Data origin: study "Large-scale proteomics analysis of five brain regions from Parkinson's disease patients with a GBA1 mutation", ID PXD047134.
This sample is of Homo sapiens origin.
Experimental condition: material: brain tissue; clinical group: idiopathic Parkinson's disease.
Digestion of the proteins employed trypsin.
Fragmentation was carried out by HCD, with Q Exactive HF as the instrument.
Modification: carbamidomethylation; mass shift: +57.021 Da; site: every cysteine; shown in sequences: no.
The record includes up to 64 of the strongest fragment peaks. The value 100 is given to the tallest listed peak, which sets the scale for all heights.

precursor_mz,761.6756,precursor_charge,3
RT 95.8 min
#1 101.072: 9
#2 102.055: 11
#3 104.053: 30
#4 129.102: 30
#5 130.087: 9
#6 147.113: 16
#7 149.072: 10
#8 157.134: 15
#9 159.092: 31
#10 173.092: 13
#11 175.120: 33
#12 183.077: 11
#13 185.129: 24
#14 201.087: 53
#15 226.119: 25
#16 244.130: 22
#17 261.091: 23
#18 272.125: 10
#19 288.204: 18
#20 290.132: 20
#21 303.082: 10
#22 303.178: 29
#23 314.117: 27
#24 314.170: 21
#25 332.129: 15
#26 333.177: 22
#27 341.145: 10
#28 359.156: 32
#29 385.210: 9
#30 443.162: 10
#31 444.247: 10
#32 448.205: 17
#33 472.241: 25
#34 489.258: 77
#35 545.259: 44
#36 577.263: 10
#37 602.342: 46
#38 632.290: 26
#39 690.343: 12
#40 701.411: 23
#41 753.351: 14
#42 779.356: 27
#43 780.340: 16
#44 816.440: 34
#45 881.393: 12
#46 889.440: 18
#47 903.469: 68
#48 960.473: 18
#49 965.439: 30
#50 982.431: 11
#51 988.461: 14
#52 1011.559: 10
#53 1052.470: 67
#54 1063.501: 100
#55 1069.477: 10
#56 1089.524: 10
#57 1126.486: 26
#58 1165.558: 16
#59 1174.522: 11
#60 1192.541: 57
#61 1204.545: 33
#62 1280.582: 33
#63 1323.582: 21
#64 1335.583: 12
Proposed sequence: IAELEEEQSQGSTTNSDWMK 0.90
Modifications: none
Elemental formula: C94H147N25O39S
Monoisotopic mass: 2282.0009 Da
Precursor mass error: +1.8 ppm
Explained intensity: 20%
Bonds covered: 9 of 19
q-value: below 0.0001
Source protein: Microtubule-associated protein 1B (MAP1B, P46821)
Protein positions: 328-347
Organism: Homo sapiens
Fragment ions: 101.072 [Q immonium], 102.055 [E immonium], 104.053 [M immonium], 129.102 [y1-18], 130.087 [y1-17], 147.113 [y1], 157.134 [a2], 159.092 [W immonium], 185.129 [b2], 290.132 [y4^2+], 314.170 [b3], 780.340 [y6], 881.393 [y7], 982.431 [y8], 1069.477 [y9], 1126.486 [y10], 1323.582 [y12-18]
Probably mixed in: EAMECSDVIWQR, 2+, precursor 762.34. Ions: 175.120 [y1], 201.087 [b2], 303.178 [y2], 332.129 [b3], 489.258 [y3], 602.342 [y4], 701.411 [y5], 816.440 [y6], 903.469 [y7], 1063.501 [y8], 1192.541 [y9]